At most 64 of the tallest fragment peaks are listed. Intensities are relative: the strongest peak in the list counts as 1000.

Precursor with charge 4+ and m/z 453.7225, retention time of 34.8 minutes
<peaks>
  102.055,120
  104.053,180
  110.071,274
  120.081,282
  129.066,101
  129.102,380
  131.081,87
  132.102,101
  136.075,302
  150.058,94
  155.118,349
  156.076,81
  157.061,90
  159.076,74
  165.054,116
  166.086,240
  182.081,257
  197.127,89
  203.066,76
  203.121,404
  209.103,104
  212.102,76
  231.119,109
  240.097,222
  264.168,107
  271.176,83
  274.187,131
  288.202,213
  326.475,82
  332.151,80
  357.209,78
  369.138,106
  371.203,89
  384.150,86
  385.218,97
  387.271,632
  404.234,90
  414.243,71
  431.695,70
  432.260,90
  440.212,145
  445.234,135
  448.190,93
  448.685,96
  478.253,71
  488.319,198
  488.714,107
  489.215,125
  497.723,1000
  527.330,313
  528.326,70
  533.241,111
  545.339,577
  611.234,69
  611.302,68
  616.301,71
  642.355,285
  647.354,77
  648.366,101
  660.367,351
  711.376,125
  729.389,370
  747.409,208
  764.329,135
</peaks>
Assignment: VMKHN[+0.9840]GPNDASDGTVRL
Confidence: fairly high
Lower-ranked matches: VMKHNGPN[+0.9840]DASDGTVRL (very low)
Formula: C74H122N24O27S; Calculated mass: 1810.8632 Da; Mass error: -1.3 ppm; Bond coverage: 11 of 16; Source protein: Heterogeneous nuclear ribonucleoprotein H3 (HNRNPH3, P31942); Organism: Homo sapiens; Neutral mass: 1810.861 Da
Explained peaks for the first candidate: b9++ (497.72) | y3 (387.27) | y5 (545.34) | a2 (203.12) | y7-H2O (729.39) | y6 (660.37) | y5-H2O (527.33) | y6-H2O (642.36) | H immonium (110.07) | y2 (288.20) | y4 (488.32) | M immonium (104.05) | b8++ (440.21) | b9-NH3++ (489.22) | b10++ (533.24) | b2 (231.12) | y5-H2O++ (264.17) | b9-H2O++ (488.71) | y1 (132.10) | internal AS-CO (131.08) | internal N[+0.9840]GPN (384.15) | y2-NH3 (271.18) | b9+++ (332.15) | internal PN (212.10) | internal SD (203.07) | internal AS (159.08) | internal GTVR (414.24) | b8-NH3++ (431.70) | b5 (611.30)

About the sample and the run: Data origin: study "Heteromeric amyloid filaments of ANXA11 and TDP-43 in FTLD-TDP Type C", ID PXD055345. The sample was prepared from Homo sapiens. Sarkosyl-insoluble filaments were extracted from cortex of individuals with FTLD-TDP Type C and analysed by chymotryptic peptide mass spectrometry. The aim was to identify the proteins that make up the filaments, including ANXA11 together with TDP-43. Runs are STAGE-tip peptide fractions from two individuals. The sample: material: prefrontal cortex, sarkosyl-insoluble filament extract; clinical group: FTLD-TDP type C; extract: sarkosyl-insoluble, chymotrypsin digest; fraction: 1. The peptides come from proteins digested with chymotrypsin. The fragmentation method was HCD, and the measurements were made on Q Exactive Plus.